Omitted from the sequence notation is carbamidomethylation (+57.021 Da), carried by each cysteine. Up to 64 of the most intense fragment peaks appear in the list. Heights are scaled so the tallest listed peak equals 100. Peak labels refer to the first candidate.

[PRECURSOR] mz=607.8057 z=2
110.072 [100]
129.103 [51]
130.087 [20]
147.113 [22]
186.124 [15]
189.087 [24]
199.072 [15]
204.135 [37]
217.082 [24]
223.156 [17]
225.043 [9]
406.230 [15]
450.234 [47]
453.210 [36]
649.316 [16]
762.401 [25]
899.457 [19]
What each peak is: H immonium (110.072); y1-18 (129.103); y1-17 (130.087); y1 (147.113); y2-18 (186.124); a2 (189.087); b2-18 (199.072); y2 (204.135); b2 (217.082); y4 (406.230); y8(2+) (450.234); b4 (453.210); y6 (649.316); y7 (762.401); y8 (899.457)
Candidate: DTVHIQDTTGK
Estimated confidence: 0.99
Modified residues: none; Chemical formula: C50H83N15O20; Theoretical neutral mass: 1213.5939 Da; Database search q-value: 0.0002; Taxon: Equus caballus; Order not fixed by the main ion series: D1-T2, Q6-D7

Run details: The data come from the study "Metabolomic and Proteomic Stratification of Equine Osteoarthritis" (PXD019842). The sample was prepared from Equus caballus. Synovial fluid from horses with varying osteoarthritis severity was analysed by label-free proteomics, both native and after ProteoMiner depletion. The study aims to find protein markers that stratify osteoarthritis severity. The sample: material: synovial fluid; extract: ProteoMiner depleted. The peptides result from digestion with trypsin. Acquisition was done on Q Exactive.